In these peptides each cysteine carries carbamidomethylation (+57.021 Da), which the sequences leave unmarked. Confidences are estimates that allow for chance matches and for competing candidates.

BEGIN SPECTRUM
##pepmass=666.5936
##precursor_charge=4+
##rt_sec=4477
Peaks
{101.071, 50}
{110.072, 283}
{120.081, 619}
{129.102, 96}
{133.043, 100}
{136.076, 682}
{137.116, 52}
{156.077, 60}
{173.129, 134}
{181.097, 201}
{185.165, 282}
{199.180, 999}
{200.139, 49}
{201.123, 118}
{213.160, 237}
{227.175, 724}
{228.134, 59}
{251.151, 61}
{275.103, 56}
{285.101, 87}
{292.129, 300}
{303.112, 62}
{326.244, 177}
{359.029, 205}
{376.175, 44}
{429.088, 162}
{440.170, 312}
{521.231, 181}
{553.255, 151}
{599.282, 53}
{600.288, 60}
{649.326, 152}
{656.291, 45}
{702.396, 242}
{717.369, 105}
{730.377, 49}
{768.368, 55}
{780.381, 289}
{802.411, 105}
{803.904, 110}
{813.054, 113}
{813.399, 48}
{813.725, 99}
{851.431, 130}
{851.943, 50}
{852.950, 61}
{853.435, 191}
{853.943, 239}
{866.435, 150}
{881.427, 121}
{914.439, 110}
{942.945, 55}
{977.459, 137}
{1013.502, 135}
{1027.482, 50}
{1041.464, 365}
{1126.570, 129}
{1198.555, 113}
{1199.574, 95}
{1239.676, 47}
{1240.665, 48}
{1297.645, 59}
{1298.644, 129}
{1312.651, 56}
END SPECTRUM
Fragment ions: 199.180: a2, 227.175: b2, 120.081: F immonium, 1041.464: y8, 440.170: y3, 780.381: y6, 110.072: H immonium, 185.165: internal LV-CO, 213.160: internal LV, 521.231: y8++, 326.244: b3, 553.255: y4, 977.459: y8-CH4SO, 881.427: y7, 813.054: y21+++, 133.043: C(cam) immonium, 285.101: y2-H2O, 303.112: y2, 251.151: internal IH, 156.077: y1, 228.134: internal LN, 599.282: y10++, 101.071: Q immonium, 200.139: internal LN-CO, 1239.676: b11, 656.291: y11++, 376.175: y3-CH4SO
First choice: ILVLVSHSQDFLNGVCTNIIHM(+15.99)H (0.99)
Mods: oxidation on M22; Precursor error: +3.5 ppm; Bonds covered: 12 of 22; From protein: ATP-binding cassette sub-family F member 2 (ABCF2, Q9UG63); Location: 277-299; Taxon: Homo sapiens; Precursor neutral mass: 2662.345 Da; Order not shown by the fragments: L4-F11, G14-V15, N18-I19

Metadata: The material is from Homo sapiens. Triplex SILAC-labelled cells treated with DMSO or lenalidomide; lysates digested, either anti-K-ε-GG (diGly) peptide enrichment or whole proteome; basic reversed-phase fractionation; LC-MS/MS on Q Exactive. Sample details: extract: diGly (K-epsilon-GG) ubiquitin remnant enrichment; method: triplex SILAC (light/medium/heavy), basic reversed-phase fractionation, Q Exactive; silac mix: light DMSO, medium lenalidomide 1 uM, heavy lenalidomide 10 uM; fraction: 4. MS2 fragmentation method: HCD.